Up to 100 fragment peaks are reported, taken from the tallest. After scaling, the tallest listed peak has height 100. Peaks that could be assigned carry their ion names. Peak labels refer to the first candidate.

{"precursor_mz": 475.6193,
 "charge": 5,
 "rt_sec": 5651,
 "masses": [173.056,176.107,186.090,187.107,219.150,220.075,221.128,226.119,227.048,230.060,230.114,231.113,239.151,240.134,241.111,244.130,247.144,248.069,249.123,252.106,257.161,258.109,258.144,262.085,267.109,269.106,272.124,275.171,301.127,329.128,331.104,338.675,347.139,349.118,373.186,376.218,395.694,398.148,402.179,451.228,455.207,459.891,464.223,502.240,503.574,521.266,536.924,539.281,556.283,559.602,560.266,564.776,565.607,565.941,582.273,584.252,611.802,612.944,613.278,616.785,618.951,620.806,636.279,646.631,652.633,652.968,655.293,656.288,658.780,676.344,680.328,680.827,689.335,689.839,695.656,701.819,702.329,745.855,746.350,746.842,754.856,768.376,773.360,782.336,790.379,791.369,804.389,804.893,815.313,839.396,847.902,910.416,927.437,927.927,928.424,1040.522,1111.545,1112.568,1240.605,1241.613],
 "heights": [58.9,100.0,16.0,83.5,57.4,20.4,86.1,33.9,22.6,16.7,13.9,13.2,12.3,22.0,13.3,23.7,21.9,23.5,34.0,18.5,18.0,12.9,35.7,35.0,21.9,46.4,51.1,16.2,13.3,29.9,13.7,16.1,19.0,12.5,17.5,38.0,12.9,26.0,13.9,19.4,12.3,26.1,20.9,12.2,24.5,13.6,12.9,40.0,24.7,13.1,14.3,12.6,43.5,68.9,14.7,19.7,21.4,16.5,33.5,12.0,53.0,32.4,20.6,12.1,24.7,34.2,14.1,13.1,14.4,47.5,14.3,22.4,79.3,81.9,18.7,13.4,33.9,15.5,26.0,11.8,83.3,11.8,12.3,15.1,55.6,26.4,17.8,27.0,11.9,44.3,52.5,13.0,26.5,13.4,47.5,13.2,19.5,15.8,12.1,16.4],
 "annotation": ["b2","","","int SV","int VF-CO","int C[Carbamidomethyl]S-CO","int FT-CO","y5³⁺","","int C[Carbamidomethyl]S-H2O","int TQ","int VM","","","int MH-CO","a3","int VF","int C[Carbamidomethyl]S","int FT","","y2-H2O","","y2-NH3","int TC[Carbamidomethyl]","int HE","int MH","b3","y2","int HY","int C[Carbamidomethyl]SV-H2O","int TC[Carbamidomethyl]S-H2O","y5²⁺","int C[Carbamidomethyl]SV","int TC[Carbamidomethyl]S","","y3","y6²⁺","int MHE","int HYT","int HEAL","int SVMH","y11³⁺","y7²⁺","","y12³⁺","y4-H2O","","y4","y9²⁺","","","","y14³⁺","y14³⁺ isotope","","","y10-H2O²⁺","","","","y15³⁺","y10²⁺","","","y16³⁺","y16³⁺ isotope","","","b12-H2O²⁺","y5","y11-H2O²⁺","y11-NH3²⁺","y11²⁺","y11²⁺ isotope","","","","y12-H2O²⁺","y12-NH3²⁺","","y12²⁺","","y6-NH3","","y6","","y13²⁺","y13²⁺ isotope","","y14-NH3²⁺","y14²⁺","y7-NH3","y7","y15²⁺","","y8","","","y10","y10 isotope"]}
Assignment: GDVFTC[Carbamidomethyl]SVMHEALHNHYTQK, confident, 99%
PTMs: carbamidomethylation on C6; Error: -1.2 ppm; Matched intensity: 76%; Bond coverage: 17 of 19; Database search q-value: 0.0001; Order taken from the database: G1-D2, Q19-K20

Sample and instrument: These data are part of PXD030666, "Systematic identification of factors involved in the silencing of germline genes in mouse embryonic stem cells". Taxonomy: Mus musculus. Sample conditions: material: embryonic stem cells; genotype: Usp7 knockout; treatment: anti-USP7 immunoprecipitation; extract: USP7 immunoprecipitate. The protease here was trypsin. MS instrument: Q Exactive Plus.